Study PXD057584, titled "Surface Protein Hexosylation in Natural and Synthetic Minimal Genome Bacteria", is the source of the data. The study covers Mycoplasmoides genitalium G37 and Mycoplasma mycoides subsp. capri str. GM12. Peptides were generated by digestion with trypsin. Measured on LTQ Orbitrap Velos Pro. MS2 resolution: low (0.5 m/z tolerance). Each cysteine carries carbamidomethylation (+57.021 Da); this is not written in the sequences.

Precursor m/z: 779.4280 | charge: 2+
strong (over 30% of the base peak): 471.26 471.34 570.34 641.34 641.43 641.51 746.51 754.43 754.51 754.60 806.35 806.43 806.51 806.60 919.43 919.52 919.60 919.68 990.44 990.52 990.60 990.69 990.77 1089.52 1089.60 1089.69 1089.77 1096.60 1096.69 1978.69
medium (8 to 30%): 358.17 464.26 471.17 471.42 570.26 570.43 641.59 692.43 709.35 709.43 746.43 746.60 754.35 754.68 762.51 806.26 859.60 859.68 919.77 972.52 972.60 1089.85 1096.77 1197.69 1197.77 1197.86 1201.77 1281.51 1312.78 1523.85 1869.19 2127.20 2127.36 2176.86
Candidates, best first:
  NEINDLLGTNLTIK: moderate
Observed mass: 1556.841 Da
Marked peaks: 471.26 is b4 | 570.26 is y5-H2O | 746.51 is y7 | 859.68 is y8 | 972.52 is y9 | 1197.77 is b11 | 1201.77 is y11 | 1281.51 is b12-NH3